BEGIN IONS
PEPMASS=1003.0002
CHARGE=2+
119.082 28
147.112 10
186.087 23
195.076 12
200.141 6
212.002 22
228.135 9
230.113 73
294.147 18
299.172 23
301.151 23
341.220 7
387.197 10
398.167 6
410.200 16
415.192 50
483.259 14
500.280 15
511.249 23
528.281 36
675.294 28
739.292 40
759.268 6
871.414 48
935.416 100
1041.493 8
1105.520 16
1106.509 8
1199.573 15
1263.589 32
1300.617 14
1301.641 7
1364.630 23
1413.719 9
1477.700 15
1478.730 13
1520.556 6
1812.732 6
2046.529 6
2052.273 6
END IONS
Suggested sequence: TQANILTGTGLPVSNDEM[+15.9949]K
Certainty: 0.99
Also possible: none found
Elemental formula: C83H141N23O32S
Intensity explained: 77%
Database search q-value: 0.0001
Measured neutral mass: 2003.986 Da
Order not shown by the fragments: T1-Q2, G8-T9, G10-L11, P12-V13, S14-E17
Labelled peaks: 935.416 = y8, 230.113 = b2, 415.192 = b4, 871.414 = y8-CH4SO, 739.292 = y6, 528.281 = b5, 1263.589 = y12, 675.294 = y6-CH4SO, 186.087 = AN internal, 299.172 = ANI internal, 511.249 = b5-NH3, 301.151 = b3, 1364.630 = y13, 294.147 = y2, 1105.520 = y10, 500.280 = a5, 1477.700 = y14, 147.112 = y1, 387.197 = a4, 228.135 = NI internal, 1413.719 = y14-CH4SO, 341.220 = NIL internal, 398.167 = b4-NH3, 200.141 = NI-CO internal

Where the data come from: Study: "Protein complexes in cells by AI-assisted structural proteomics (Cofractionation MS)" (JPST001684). Source species: Bacillus subtilis subsp. subtilis str. 168. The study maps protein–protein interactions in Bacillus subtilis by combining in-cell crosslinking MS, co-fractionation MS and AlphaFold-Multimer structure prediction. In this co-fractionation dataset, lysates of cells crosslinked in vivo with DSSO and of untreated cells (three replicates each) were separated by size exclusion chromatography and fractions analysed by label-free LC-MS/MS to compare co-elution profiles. The sample: strain: 168. Peptides were generated by digestion with trypsin. What were the spectra measured on? Q Exactive.